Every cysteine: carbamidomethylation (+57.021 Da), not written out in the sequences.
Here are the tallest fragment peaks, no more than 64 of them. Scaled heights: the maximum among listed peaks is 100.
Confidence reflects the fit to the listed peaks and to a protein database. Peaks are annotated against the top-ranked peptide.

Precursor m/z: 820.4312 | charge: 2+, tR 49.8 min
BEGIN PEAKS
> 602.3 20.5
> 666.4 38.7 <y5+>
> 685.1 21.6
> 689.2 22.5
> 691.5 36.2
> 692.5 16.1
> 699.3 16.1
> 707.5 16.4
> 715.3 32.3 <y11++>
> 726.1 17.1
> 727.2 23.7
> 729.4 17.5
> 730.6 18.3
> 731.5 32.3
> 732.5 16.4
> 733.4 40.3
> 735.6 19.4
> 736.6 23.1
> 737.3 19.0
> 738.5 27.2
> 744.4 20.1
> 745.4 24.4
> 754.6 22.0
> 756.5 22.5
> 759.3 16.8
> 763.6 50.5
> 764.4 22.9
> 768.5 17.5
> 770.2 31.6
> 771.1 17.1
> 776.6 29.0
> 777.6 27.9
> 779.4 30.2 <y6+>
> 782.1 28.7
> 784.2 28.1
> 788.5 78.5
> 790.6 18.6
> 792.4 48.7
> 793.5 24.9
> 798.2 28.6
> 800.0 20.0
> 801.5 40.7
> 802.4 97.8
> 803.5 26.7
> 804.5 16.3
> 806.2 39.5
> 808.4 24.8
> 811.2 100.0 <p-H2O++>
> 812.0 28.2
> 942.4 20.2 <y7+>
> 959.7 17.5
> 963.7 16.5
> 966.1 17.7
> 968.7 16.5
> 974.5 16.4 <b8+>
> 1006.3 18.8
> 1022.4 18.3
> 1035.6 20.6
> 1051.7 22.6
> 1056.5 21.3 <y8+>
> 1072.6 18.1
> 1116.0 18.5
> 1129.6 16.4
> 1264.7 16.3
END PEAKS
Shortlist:
1) IPM(ox)LLNYIPVCYK (55%)
2) another sequence or form (45%)
Measured neutral mass: 1638.848 Da

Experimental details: Experimental condition: run type: standard; material: synthetic tryptic peptide pool. MS2 spectra: CID, acquired on Orbitrap Fusion ETD. Fragment tolerance: 0.5 m/z. The sample consists of synthetic peptides.